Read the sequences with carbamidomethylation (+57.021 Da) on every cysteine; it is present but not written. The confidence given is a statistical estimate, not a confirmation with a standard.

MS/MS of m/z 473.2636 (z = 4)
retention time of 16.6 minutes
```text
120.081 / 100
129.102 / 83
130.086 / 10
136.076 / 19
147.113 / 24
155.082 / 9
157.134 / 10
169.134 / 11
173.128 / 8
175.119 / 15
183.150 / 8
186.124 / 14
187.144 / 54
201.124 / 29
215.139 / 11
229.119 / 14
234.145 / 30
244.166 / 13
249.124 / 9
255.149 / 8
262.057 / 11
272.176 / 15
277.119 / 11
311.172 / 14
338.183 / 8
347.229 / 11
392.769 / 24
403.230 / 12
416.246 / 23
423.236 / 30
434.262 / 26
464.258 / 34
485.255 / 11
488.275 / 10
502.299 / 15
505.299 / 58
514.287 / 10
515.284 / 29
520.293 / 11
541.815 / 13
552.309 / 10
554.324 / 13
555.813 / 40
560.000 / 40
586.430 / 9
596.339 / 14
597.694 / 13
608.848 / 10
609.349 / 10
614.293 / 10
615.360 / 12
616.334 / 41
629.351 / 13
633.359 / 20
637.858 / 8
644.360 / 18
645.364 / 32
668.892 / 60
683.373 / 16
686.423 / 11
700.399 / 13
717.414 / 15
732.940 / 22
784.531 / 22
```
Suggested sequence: KISADPAKVEAFQASLSK [very high]
Modified residues: none
Elemental formula: C84H140N22O27
Precursor error: -0.3 ppm
Intensity explained: 41%
Protein: Phosphoglycerate kinase 2 (Pgk2, P09041)
Species: Mus musculus
Precursor neutral mass: 1889.025 Da
Fragment annotation: 120.081 -> immonium F, 129.102 -> y1-H2O, 505.299 -> y5, 616.334 -> y6-NH3, 555.813 -> b11^2, 234.145 -> y2, 515.284 -> b5, 434.262 -> y4, 147.113 -> y1, 633.359 -> y6, 683.373 -> b7, 596.339 -> int(PAKVEA), 629.351 -> b12^2, 403.230 -> y11^3, 347.229 -> y3, 520.293 -> b10^2, 130.086 -> y1-NH3, 488.275 -> y5-NH3

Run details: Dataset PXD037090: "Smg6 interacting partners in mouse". The sample was prepared from Mus musculus. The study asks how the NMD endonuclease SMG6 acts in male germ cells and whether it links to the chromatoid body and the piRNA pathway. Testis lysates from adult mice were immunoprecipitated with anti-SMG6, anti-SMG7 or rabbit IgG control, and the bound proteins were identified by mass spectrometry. Recorded for this sample: material: chromatoid body from testis; genotype: control (Smg6 floxed, Ngn3-Cre negative); extract: DDX4 immunoprecipitation (chromatoid body isolation). The protease used was trypsin. Acquisition: HCD on LTQ Orbitrap Elite.